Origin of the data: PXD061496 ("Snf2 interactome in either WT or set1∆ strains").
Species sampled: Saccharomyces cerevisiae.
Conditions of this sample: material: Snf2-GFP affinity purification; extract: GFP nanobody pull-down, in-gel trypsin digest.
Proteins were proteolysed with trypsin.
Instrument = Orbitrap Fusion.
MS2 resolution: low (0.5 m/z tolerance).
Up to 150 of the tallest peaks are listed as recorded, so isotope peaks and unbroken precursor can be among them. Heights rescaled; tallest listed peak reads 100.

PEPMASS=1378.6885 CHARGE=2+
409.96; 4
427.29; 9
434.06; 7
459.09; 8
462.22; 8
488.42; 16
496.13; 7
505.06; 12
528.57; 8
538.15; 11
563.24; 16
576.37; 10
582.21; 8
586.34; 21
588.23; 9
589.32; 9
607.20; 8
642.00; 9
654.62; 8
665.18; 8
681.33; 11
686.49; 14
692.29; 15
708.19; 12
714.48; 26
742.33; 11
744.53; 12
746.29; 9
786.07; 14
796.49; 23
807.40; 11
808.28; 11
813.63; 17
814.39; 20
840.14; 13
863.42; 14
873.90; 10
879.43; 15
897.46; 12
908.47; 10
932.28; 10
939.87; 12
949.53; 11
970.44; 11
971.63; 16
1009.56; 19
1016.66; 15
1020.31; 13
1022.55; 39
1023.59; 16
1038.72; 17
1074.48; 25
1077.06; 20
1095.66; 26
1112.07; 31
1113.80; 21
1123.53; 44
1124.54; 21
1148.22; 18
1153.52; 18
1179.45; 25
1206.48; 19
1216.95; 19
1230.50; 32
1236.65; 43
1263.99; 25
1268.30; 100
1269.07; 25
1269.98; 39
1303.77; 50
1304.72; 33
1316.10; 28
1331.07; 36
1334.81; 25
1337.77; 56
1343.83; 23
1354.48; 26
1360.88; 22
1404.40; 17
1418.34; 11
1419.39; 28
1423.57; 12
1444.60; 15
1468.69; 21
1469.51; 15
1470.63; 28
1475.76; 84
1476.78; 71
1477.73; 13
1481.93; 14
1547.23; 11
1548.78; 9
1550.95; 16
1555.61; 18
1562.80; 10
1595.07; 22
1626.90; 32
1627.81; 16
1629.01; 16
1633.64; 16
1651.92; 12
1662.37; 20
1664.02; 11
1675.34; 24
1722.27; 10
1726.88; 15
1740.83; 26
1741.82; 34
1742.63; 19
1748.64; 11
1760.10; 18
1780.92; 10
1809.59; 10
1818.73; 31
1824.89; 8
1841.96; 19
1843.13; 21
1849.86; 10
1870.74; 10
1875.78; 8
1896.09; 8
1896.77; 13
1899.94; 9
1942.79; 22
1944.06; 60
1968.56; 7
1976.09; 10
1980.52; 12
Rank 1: DVLAQTSVTTNFNEITNTDETITTK
Match confidence: 0.90
Molecular formula: C116H190N30O47 | Mass error: +8.2 ppm | Protein: SWI/SNF global transcription activator complex subunit SWP82 (SWP82, P43554) | Residues: 522-546 | Organism: Saccharomyces cerevisiae | Neutral mass: 2755.362 Da | Stretches of unproven order: D1-V8, F12-E14, I22-K25
Assigned peaks:
462.22 → y4
563.24 → y5
692.29 → y6
796.49 → b8-H2O
807.40 → y7
814.39 → b8
897.46 → b9-H2O
908.47 → y8
1016.66 → b10
1022.55 → y9
1023.59 → y9 iso1
1123.53 → y10
1124.54 → y10 iso1
1236.65 → y11
1626.90 → y14
1627.81 → y14 iso1
1740.83 → y15
1741.82 → y15 iso1
1824.89 → y16-NH3
1841.96 → y16
1843.13 → y16 iso1
1942.79 → y17